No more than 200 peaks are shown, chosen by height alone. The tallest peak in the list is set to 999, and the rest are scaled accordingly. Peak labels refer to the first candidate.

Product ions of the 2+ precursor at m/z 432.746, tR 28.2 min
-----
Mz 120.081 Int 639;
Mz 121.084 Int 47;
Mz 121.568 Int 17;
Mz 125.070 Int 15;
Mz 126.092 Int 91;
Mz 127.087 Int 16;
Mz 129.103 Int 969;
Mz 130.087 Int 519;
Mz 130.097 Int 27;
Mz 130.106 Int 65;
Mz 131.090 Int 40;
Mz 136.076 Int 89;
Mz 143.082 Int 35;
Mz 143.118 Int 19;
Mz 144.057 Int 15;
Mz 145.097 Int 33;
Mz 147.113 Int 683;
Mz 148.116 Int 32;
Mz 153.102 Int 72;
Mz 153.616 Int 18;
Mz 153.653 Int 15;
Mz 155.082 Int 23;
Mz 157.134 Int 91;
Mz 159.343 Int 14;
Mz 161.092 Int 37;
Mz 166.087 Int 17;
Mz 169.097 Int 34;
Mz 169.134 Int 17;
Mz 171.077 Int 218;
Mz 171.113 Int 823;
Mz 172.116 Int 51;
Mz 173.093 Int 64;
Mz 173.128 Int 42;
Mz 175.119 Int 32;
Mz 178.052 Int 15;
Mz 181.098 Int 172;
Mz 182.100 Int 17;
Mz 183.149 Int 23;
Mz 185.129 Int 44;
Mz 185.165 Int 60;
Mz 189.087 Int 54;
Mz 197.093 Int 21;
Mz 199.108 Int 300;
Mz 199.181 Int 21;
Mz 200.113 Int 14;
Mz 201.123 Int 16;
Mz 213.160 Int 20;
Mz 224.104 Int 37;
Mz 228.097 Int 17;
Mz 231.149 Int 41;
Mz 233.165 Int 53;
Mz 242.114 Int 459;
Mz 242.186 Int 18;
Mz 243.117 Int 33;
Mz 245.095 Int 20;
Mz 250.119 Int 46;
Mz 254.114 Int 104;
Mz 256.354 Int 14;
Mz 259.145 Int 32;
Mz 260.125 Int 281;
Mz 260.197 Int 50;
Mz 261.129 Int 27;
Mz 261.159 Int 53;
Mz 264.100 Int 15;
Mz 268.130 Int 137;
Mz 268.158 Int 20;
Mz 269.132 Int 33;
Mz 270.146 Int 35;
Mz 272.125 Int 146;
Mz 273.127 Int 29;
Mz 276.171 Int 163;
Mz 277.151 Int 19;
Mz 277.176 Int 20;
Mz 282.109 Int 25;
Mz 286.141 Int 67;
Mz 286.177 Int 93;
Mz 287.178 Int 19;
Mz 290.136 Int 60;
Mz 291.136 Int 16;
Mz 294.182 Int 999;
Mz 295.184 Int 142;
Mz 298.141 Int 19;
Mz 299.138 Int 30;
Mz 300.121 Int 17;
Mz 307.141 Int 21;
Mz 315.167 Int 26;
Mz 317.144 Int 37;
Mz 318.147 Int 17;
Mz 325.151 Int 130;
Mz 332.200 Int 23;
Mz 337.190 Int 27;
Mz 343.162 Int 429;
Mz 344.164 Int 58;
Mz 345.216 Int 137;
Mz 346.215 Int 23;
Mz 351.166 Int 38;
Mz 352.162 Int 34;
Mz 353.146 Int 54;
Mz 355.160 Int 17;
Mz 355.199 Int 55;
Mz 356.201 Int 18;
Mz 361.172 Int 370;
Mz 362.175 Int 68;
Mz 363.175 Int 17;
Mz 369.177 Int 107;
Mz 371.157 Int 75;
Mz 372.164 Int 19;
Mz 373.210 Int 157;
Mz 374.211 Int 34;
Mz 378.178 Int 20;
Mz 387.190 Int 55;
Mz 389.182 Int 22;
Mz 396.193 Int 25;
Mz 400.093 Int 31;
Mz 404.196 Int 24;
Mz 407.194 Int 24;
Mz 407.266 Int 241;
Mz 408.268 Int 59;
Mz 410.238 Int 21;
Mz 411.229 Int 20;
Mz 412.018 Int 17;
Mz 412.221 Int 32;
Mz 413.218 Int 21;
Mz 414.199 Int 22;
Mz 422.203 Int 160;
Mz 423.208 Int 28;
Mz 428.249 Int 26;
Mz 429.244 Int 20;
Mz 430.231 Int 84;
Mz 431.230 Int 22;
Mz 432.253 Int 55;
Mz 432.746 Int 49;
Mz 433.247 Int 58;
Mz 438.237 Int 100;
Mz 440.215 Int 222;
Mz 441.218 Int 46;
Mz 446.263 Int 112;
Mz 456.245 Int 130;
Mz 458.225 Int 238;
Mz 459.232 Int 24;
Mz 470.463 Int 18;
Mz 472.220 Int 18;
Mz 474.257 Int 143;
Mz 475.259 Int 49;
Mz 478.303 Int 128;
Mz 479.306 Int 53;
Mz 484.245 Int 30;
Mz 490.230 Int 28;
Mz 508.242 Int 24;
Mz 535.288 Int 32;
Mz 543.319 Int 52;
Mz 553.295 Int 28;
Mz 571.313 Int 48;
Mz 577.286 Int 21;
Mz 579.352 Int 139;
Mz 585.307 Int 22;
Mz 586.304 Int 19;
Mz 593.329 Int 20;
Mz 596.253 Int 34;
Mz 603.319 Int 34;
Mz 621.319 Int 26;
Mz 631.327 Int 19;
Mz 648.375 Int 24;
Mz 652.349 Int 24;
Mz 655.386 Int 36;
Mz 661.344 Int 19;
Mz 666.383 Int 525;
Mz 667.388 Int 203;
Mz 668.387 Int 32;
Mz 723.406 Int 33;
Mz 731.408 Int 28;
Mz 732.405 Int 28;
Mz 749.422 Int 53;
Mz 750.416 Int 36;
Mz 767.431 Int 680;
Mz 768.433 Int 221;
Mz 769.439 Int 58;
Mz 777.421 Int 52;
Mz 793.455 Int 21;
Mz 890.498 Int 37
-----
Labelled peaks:
  147.11 y(1) +K
  294.18 y(2) +F
  407.27 y(3) +I
  478.30 y(4) +A
  579.35 y(5) +T
  666.38 y(6) +S
  767.43 y(7) +T
  199.11 b(2) +PT
  286.14 b(3) +S
  387.19 b(4) +T
  458.23 b(5) +A
  571.31 b(6) +I
  129.10 y(1)-H2O
  130.09 y(1)-NH3
  276.17 y(2)-H2O
  648.38 y(6)-H2O
  749.42 y(7)-H2O
  181.10 b(2)-H2O
  268.13 b(3)-H2O
  369.18 b(4)-H2O
  440.22 b(5)-H2O
  553.30 b(6)-H2O
  171.11 a(2)
  430.23 a(5)
  543.32 a(6)
  432.75 precursor++
  145.10 int(TA-CO)
  155.08 int(TA-H2O)
  157.13 int(AI-CO)
  161.09 int(TS-CO)
  171.08 int(TS-H2O)
  173.09 int(TA)
  185.13 int(AI)
  189.09 int(TS)
  233.17 int(IF-CO)
  242.11 int(STA-H2O)
  260.13 int(STA)
  261.16 int(IF)
  272.13 int(TST-H2O)
  286.18 int(TAI)
  290.14 int(TST)
  332.20 int(AIF)
  361.17 int(TSTA)
  373.21 int(STAI)
  433.25 int(TAIF)
  120.08 immonium F
  121.08 immonium F iso1
  130.11 y(1)-H2O iso1
  131.09 y(1)-NH3 iso1
  148.12 y(1) iso1
  172.12 a(2) iso1
  182.10 b(2)-H2O iso1
  200.11 b(2) iso1
  243.12 int(STA-H2O) iso1
  261.13 int(STA) iso1
  269.13 b(3)-H2O iso1
  273.13 int(TST-H2O) iso1
  277.18 y(2)-H2O iso1
  287.18 int(TAI) iso1
  291.14 int(TST) iso1
  295.18 y(2) iso1
  362.18 int(TSTA) iso1
  363.18 int(TSTA) iso2
  374.21 int(STAI) iso1
  408.27 y(3) iso1
  431.23 a(5) iso1
  441.22 b(5)-H2O iso1
  459.23 b(5) iso1
  479.31 y(4) iso1
  667.39 y(6) iso1
  668.39 y(6) iso2
  768.43 y(7) iso1
  769.44 y(7) iso2
Possible peptides: {"PTSTAIFK": "very strong, 99%"}
Modifications: none
Formula: C40H65N9O12
Theoretical neutral mass: 863.4753 Da
Bond coverage: 7 of 7
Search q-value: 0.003
Neutral mass: 863.477 Da
Residues whose order the peaks leave open: none

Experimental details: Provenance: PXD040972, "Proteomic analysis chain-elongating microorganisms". Experimental condition: organism: Clostridium kluyveri-dominated enrichment culture; material: cell pellet; medium: mineral medium. Digested with trypsin. The peptide ions were fragmented by HCD; the mass spectrometer was Q Exactive.